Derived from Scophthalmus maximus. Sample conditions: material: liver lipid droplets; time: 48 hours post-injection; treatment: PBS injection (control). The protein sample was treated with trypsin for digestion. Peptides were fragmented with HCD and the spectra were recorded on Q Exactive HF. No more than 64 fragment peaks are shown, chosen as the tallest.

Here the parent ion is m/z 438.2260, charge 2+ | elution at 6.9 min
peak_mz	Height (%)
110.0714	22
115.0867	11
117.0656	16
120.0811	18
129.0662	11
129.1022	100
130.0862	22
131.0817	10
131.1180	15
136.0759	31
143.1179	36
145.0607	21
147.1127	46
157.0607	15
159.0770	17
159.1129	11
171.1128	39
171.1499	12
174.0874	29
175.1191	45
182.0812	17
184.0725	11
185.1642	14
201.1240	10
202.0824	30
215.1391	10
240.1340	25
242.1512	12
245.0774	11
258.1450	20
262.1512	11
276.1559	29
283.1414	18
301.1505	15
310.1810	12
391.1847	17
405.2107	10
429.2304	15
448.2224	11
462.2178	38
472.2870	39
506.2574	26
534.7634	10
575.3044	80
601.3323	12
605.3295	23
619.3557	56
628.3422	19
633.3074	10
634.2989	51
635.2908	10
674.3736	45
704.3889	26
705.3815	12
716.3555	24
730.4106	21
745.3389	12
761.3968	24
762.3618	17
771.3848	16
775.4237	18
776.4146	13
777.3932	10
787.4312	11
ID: NSVLADEK
Posterior probability: 99%
Molecular formula: C36H62N10O15
Mass error: -2.5 ppm
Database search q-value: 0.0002
Neutral mass: 874.437 Da
Order not shown by the fragments: N1-S2
Fragment assignments: y1-H2O+ at 129.10, y1-NH3+ at 130.09, y1+ at 147.11, a2+ at 174.09, b2-H2O+ at 184.07, b2+ at 202.08, y2-H2O+ at 258.15, y2+ at 276.16, b3-H2O+ at 283.14, b3+ at 301.15, y3+ at 391.18, y4+ at 462.22, y5+ at 575.30, y6+ at 674.37